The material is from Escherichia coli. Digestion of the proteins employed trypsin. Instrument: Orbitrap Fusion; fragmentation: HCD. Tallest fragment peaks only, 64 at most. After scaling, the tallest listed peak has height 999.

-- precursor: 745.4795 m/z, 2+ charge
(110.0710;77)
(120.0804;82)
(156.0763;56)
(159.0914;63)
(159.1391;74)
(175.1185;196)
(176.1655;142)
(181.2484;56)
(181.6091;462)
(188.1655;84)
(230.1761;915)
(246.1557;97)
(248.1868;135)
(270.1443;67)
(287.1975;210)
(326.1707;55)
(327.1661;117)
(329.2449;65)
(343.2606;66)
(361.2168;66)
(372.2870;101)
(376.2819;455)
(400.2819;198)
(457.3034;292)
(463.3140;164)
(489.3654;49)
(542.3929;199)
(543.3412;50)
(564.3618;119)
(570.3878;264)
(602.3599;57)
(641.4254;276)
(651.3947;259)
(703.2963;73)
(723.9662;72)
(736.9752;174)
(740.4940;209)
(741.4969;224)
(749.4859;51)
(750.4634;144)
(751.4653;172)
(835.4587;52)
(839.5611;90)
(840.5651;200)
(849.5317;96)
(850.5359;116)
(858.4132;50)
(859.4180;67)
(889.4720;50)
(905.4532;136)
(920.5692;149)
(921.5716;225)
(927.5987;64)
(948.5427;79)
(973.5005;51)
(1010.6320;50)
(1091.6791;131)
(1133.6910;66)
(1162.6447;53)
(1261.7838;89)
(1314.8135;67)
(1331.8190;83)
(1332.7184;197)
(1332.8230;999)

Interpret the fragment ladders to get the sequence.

Converting the precursor at m/z 745.4795 (2+) to neutral mass gives 1488.944 Da.

From the C-terminus, the y series, with water plus one proton (19.018) as its origin:
y1 376.2819: +357.2641 = K(+229.16)
y2 463.3140: +87.0321 = S
y3 564.3618: +101.0478 = T
y4 651.3947: +87.0329 = S
y5 750.4634: +99.0687 = V
y6 849.5317: +99.0683 = V
y7 920.5692: +71.0375 = A
Intact peptide (MH+) less the final y ion: 569.38 = a stretch of undetermined residues

Take a proton (1.007) as the start and read the b series from the N-terminus:
b1 287.1975: +286.1902 = G with the terminal +229.16
b2 400.2819: +113.0844 = L/I
b3 457.3034: +57.0215 = G
b4 570.3878: +113.0844 = L/I
b5 641.4254: +71.0376 = A
b6 740.4940: +99.0686 = V
b7 839.5611: +99.0671 = V

The matching sequence is [+229.1629]-GLGIAVVSTSK[+229.1629], which has a calculated mass of 1488.928 Da. The ladders do not distinguish L from I.

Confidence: 99%
Peaks accounted for:
376.2819,y1
457.3034,b3
641.4254,b5
570.3878,b4
651.3947,y4
287.1975,b1
740.4940,b6
542.3929,a4
400.2819,b2
736.9752,precursor-NH3++
463.3140,y2
920.5692,y7
750.4634,y5
564.3618,y3
372.2870,a2
849.5317,y6
839.5611,b7